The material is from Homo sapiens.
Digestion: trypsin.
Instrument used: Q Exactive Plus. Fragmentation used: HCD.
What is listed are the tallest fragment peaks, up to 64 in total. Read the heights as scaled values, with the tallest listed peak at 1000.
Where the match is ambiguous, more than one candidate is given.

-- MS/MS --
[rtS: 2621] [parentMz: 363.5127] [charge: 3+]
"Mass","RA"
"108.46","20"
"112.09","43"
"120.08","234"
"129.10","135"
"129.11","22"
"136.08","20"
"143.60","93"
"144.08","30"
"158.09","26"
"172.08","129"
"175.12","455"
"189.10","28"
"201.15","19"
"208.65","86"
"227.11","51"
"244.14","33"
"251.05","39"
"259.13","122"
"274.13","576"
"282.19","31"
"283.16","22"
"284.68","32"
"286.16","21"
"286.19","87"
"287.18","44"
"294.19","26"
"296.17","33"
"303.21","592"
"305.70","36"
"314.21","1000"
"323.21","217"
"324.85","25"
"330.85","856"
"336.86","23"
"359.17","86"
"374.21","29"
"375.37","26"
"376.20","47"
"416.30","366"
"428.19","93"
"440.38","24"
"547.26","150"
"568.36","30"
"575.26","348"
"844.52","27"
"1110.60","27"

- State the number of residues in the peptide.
  The peptide has 8 residues.

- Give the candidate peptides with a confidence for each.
  SRDS[+79.9663]FLKR (99%)

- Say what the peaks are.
  330.85 [precursor-H3PO4^3], 303.21 [y2], 175.12 [y1], 416.30 [y3], 575.26 [b5-H3PO4], 120.08 [immonium F], 143.60 [y2-NH3^2], 428.19 [b4-H3PO4], 286.19 [y2-NH3], 359.17 [b3], 208.65 [y3^2], 227.11 [b2-NH3], 112.09 [immonium R-NH3], 244.14 [b2], 282.19 [y4^2], 374.21 [y6-H3PO4^2], 158.09 [y1-NH3], 129.11 [immonium R]

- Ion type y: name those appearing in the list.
  y1, y2, y3 and y4.

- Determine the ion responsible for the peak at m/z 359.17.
  Assignment for m/z 359.17: b3, i.e. the first 3 residues (SRD), charge 1+.

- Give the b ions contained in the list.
  b2 and b3.

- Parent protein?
  Large ribosomal subunit protein eL21 (RPL21, P46778), residues 101 to 108.